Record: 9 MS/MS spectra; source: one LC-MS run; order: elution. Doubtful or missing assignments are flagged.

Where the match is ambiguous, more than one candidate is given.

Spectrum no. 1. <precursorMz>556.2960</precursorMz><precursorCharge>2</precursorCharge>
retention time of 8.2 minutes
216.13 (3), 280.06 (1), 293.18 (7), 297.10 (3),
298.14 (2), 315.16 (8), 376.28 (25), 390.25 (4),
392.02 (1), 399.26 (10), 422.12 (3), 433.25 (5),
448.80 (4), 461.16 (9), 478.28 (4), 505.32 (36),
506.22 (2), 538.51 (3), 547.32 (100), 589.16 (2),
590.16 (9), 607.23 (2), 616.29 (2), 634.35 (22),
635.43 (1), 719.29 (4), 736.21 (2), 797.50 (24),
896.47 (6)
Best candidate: QSVYEEK[TMT6plex] 0.99
Elemental formula: C46[13C]4H79N10[15N]O17
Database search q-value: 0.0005
Neutral mass: 1110.577 Da
Order not fixed by the main ion series: Q1-S2
Peak assignments: 216.13 b2+; 297.10 b3-H2O+; 315.16 b3+; 376.28 y1+; 390.25 y4-H2O++; 399.26 y4++; 448.80 y5++; 461.16 b4-NH3+; 478.28 b4+; 505.32 y2+; 506.22 y2+ M+1; 547.32 prec-H2O++; 590.16 b5-NH3+; 607.23 b5+; 634.35 y3+; 635.43 y3+ M+1; 719.29 b6-NH3+; 797.50 y4+; 896.47 y5+

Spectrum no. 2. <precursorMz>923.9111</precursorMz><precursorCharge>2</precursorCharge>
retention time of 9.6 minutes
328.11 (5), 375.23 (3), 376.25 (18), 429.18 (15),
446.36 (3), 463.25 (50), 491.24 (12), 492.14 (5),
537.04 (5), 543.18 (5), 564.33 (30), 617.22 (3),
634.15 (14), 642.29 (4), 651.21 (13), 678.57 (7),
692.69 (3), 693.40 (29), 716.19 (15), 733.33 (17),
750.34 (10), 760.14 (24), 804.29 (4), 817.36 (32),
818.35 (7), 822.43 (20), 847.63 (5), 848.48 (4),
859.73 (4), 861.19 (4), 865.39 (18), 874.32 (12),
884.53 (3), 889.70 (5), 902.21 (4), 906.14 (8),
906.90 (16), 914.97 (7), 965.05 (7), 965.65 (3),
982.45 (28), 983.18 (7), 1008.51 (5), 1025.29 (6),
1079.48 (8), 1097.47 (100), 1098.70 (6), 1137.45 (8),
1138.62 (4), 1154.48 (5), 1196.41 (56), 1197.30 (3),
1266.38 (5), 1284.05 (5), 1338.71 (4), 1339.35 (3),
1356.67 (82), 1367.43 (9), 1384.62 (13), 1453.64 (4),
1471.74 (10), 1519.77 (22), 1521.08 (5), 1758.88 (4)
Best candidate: VNNYC[Carbamidomethyl]VDC[Carbamidomethyl]EETSK[TMT6plex] 0.99
Elemental formula: C72[13C]4H120N19[15N]O29S2
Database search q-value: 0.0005
From protein: Spectrin beta chain, erythrocytic (Sptb, P15508)
Neutral mass: 1845.808 Da
Order not fixed by the main ion series: none
Peak assignments: 328.11 b3+; 376.25 y1+; 446.36 y2-NH3+; 463.25 y2+; 491.24 b4+; 492.14 b4+ M+1; 564.33 y3+; 634.15 b5-NH3+; 651.21 b5+; 693.40 y4+; 733.33 b6-NH3+; 750.34 b6+; 760.14 y10++; 817.36 y11++; 822.43 y5+; 865.39 b7+; 874.32 y12++; 914.97 prec-H2O++; 982.45 y6+; 1025.29 b8+; 1079.48 y7-H2O+; 1097.47 y7+; 1137.45 b9-NH3+; 1138.62 b9-NH3+ M+1; 1154.48 b9+; 1196.41 y8+; 1197.30 y8+ M+1; 1266.38 b10-NH3+; 1338.71 y9-H2O+; 1356.67 y9+; 1367.43 b11-NH3+; 1384.62 b11+; 1453.64 b12-H2O+; 1471.74 b12+; 1519.77 y10+

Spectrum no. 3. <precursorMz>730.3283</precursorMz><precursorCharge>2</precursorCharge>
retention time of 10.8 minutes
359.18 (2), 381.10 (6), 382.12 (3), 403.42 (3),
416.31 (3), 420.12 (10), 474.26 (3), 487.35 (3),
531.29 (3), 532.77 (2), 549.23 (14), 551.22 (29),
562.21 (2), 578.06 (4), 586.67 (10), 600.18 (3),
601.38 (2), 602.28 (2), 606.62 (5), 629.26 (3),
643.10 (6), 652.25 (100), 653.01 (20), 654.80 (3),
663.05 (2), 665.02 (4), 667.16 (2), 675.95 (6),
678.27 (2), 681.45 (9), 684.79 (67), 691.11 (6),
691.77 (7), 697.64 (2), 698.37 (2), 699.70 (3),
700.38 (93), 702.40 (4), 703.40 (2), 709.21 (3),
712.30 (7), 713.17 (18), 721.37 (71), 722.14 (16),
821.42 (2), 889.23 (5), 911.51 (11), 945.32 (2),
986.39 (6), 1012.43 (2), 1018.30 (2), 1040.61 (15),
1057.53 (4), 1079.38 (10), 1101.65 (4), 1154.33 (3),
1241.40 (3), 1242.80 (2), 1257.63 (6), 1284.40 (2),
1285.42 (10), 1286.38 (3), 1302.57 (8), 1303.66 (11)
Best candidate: [TMT6plex]-EGALC[Carbamidomethyl]EENMR and a sodium ion in place of a proton (+21.982 Da), position not fixed by the fragments 0.90
Neutral mass: 1458.642 Da
Peak assignments: 359.18 b1+; 416.31 b2+; 420.12 y3+; 487.35 b3+; 531.29 y4-H2O+; 549.23 y4+; 551.22 y9++; 700.38 y5+; 721.37 prec-H2O++; 911.51 b6+; 1040.61 b7+; 1285.42 b9+; 1286.38 b9+ M+1

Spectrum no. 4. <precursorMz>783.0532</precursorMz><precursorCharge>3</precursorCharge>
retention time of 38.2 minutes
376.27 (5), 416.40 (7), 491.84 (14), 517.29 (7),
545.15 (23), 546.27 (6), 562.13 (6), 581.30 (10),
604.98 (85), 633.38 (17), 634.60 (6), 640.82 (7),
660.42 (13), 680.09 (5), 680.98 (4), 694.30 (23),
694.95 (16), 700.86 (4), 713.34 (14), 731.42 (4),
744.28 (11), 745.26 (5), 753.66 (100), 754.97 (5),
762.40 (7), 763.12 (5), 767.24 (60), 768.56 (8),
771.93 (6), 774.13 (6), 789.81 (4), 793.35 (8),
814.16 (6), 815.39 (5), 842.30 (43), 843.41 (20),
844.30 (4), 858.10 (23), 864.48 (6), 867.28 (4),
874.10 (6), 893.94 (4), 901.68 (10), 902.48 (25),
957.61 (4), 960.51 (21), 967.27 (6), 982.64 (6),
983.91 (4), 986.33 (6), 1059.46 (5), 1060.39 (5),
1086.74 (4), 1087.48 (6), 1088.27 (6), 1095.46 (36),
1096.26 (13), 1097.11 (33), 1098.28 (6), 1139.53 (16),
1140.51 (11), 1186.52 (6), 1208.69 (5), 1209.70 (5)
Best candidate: [TMT6plex]-GEEPAEPAEPEPTEAWK[TMT6plex] with a sodium ion in place of a proton (+21.982 Da); the site is not settled 0.90
From protein: Protein 4.1 (Epb41, P48193)
Neutral mass: 2346.138 Da
Peak assignments: 376.27 y1+; 517.29 a3+; 545.15 b3+; 546.27 b3+ M+1; 604.98 y8++; 633.38 y3+; 660.42 y9-H2O++; 694.30 b11++; 713.34 b5+; 753.66 y11++; 762.40 y4+; 793.35 b13++; 842.30 b6+; 843.41 b6+ M+1; 858.10 b14++; 901.68 y14++; 960.51 y6+; 1139.53 b9+; 1140.51 b9+ M+1; 1208.69 y8+; 1209.70 y8+ M+1

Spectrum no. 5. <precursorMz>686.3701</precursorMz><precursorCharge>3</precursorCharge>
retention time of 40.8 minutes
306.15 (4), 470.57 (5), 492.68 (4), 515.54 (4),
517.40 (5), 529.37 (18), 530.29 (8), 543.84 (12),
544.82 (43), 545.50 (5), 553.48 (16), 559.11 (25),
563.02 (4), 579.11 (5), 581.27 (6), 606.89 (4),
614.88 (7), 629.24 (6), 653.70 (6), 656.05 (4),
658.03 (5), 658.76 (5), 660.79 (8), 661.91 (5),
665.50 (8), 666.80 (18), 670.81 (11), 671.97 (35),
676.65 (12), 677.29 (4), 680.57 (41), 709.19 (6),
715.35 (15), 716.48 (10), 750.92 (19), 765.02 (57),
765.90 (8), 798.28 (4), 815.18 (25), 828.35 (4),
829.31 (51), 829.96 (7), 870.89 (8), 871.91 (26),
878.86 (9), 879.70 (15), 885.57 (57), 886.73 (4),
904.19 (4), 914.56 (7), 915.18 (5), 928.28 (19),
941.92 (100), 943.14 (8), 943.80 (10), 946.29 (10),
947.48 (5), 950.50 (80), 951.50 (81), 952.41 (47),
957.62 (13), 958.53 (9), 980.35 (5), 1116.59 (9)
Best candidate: no confident match
Neutral mass: 2056.088 Da

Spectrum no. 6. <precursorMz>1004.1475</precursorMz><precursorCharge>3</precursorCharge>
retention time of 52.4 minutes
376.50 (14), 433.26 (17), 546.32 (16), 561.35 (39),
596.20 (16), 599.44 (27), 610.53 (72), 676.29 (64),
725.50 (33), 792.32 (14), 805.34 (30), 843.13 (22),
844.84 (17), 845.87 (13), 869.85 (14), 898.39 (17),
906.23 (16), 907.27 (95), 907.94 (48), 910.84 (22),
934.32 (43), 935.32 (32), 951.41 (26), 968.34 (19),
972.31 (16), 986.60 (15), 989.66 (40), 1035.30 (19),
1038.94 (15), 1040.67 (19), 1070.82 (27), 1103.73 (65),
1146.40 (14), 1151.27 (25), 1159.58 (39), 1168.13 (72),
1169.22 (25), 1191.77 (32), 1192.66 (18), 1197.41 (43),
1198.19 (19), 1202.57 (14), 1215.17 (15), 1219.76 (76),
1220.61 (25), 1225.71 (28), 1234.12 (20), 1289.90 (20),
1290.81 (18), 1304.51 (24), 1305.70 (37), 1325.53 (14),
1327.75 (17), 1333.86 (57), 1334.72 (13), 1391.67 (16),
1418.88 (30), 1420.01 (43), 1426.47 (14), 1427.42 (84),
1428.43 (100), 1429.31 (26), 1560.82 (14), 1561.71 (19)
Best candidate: [TMT6plex]-DSEDEEAWIQETEPSAASTHLGK[TMT6plex] with a sodium ion in place of a proton (+21.982 Da); the site is not settled 0.90
From protein: Spectrin alpha chain, erythrocytic 1 (Spta1, P08032)
Neutral mass: 3009.421 Da
Peak assignments: 376.50 y1+; 433.26 y2+; 546.32 y3+; 561.35 b3+; 599.44 y10++; 676.29 b4+; 792.32 b11++; 805.34 b5+; 843.13 b12++; 898.39 b13-H2O++; 907.27 b13++; 910.84 y15++; 934.32 b6+; 935.32 b6+ M+1; 1035.30 b16++; 1038.94 y17++; 1070.82 b17++; 1103.73 y18++; 1168.13 y19++; 1197.41 y10+; 1225.71 y20++; 1289.90 b21++ or y21++; 1304.51 b9+; 1333.86 y22++; 1561.71 y13-NH3+

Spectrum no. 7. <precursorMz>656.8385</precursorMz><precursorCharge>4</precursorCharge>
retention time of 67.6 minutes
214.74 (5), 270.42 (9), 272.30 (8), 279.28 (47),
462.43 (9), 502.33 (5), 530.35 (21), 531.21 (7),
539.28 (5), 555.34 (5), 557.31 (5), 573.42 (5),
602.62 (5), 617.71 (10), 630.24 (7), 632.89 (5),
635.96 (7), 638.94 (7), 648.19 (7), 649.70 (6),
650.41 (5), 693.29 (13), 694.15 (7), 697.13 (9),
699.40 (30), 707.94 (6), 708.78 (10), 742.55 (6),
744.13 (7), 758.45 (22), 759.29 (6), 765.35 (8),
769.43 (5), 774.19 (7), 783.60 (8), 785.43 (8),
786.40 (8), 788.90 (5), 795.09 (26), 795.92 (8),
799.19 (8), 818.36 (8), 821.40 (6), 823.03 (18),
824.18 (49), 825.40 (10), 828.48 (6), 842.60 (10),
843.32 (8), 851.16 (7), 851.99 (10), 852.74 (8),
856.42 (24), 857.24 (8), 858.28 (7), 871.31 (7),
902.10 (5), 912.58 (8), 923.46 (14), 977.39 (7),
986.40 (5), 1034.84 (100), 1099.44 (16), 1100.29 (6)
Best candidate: [TMT6plex]-GNEYMVLSSPSVPVLQDERPR with a sodium ion in place of a proton (+21.982 Da); the site is not settled 0.90
From protein: E3 ubiquitin-protein ligase TRIM58 (Trim58, Q5NCC9)
Neutral mass: 2623.325 Da
Peak assignments: 214.74 y3++; 272.30 y2+; 279.28 y4++; 462.43 b6++; 502.33 a3+; 530.35 b3+; 531.21 b3+ M+1; 539.28 y4-H2O+; 557.31 y4+; 693.29 b4+; 694.15 b4+ M+1; 707.94 y12++; 795.09 y14++; 824.18 b5+; 842.60 y15-H2O++; 902.10 b15++; 923.46 b6+; 1034.84 b17++; 1099.44 b18++

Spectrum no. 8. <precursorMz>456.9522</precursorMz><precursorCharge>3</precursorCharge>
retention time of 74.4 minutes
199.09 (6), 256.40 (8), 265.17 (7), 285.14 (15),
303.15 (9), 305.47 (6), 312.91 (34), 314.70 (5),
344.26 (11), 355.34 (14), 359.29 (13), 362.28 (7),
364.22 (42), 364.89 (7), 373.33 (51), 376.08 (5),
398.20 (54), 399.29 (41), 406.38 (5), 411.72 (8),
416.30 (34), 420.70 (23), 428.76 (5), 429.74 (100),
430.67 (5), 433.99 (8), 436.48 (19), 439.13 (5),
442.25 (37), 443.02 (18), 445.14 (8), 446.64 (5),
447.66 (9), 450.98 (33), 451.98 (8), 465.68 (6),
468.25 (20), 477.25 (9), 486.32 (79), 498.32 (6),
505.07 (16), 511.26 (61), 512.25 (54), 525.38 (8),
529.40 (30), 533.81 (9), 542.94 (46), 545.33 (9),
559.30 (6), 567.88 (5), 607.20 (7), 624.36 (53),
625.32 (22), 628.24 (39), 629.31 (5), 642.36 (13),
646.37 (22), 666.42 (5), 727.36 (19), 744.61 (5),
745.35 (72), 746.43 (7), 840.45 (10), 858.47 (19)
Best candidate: unassigned
Neutral mass: 1367.835 Da

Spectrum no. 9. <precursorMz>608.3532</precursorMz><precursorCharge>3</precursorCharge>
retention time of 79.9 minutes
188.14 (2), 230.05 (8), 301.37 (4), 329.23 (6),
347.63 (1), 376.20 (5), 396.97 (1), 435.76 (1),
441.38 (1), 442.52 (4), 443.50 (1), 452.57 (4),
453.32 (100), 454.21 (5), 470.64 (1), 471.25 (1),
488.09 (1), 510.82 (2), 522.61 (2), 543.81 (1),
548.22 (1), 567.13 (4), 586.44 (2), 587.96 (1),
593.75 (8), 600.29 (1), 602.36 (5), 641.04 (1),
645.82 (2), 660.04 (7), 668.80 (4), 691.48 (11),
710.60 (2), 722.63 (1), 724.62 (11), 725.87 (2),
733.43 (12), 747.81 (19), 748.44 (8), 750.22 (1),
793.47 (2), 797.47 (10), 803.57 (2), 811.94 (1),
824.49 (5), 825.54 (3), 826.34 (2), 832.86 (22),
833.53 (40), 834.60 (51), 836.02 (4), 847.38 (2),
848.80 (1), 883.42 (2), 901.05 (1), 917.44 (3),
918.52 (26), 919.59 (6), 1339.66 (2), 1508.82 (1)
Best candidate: unassigned
Neutral mass: 1822.038 Da

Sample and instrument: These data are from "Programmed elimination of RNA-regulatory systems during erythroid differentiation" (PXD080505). The study's record names Homo sapiens and Mus musculus. The sample: material: sorted blood reticulocytes; method: TMT multiplexed, SPS-MS3 with FAIMS; fraction: BPRP fraction 04. Digestion of the proteins employed trypsin. Fragmentation: CID. MS2 resolution: low (0.5 m/z tolerance).